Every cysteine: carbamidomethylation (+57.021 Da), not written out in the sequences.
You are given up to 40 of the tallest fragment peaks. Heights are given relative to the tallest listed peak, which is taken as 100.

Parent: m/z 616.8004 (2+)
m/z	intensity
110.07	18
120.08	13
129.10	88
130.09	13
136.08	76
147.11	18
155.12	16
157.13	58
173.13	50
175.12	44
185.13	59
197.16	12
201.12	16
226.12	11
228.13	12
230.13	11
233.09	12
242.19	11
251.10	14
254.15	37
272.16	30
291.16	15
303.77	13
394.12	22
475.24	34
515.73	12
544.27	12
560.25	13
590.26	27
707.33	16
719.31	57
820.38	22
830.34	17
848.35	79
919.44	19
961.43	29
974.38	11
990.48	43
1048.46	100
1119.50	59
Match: IASLEEDYHR (high)
Modifications: none
Theoretical neutral mass: 1231.5833 Da
Explained intensity: 67%
Bonds covered: 8 of 9
Protein match: Major antigen-like (LOC116302485, A0A6P8ILG1)
Position in protein: 1805-1814
Measured neutral mass: 1231.586 Da
Order not shown by the fragments: Y8-H9
Assigned peaks:
110.07,imm(H)
136.08,imm(Y)
157.13,a2
173.13,int SL-CO
175.12,y1
185.13,b2
201.12,int SL
254.15,b3-H2O
272.16,b3
475.24,y3
515.73,y8-H2O²⁺
560.25,y9²⁺
590.26,y4
719.31,y5
830.34,y6-H2O
848.35,y6
961.43,y7
1048.46,y8
1119.50,y9

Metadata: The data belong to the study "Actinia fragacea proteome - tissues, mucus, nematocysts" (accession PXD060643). Organism of origin: Actinia fragacea. The sample was digested using trypsin. Measurements were performed with Q Exactive HF as the instrument.